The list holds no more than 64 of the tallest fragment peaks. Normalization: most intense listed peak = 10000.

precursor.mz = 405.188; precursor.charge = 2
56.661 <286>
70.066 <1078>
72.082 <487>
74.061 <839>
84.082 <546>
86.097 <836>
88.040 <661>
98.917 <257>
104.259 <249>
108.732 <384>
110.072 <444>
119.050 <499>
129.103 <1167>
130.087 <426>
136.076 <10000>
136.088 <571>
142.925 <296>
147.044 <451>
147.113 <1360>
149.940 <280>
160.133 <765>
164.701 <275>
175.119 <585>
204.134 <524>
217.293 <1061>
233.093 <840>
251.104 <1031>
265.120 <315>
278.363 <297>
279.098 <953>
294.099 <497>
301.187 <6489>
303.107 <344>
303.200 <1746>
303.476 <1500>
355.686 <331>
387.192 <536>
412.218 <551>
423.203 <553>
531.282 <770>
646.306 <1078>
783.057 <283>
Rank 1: YDTEPGK - confident
PTMs: none
Calculated mass: 808.3603 Da
Intensity explained: 65%
Bond coverage: 5 of 6
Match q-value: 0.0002
Source protein: Actin-related protein 3 (Arp3, P32392)
Protein positions: 245-251
Protein's organism: Drosophila melanogaster
Neutral mass: 808.361 Da
Order taken from the database: T3-E4
Fragment matches: {"imm. Y": 136.08, "y3": 301.19, "y1": 147.11, "y1-18": 129.10, "imm. P": 70.07, "y6": 646.31, "a2": 251.10, "b2": 279.10, "imm. T": 74.06, "y5": 531.28, "imm. D": 88.04, "y4-18": 412.22, "imm. K-17": 84.08, "y2": 204.13, "y1-17": 130.09}

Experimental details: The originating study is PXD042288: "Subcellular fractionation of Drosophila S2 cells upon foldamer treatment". The origin of the sample is Drosophila melanogaster. Experimental condition: material: cultured cells; medium: Schneider's Drosophila medium; time: 48 h. The digest was prepared with trypsin. Mass spectrometer Q Exactive HF, fragmentation HCD.